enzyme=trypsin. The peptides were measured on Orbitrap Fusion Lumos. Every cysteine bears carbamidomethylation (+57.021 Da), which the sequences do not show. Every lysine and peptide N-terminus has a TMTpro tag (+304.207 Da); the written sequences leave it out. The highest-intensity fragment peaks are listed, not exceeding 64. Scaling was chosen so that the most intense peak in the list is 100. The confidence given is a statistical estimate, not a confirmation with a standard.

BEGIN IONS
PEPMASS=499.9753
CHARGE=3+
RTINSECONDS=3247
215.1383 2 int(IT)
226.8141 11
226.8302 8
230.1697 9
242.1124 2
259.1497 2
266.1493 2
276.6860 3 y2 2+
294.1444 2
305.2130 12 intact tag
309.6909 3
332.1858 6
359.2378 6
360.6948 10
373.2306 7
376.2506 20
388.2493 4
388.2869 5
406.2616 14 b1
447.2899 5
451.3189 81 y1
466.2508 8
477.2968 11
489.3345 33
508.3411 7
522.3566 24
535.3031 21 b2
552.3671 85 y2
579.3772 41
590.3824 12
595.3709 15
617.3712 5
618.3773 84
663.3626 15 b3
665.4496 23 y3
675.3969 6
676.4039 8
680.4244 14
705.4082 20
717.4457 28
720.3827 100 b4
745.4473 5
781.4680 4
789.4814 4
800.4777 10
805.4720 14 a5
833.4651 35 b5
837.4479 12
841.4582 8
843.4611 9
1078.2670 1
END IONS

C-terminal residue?
Lysine, written K.

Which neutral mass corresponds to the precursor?
M = (m/z − 1.00728) × 3 = 1496.904 Da.

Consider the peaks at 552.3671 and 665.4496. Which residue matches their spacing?
Gap of 113.0825 observed, consistent with residue mass 113.0841 for leucine or isoleucine (L/I).

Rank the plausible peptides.
1) TEQGLITK 99%

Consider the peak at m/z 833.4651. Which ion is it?
The ion at m/z 833.4651 is b5, corresponding to the first 5 residues (TEQGL), charge 1+.

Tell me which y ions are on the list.
y1, y2 and y3.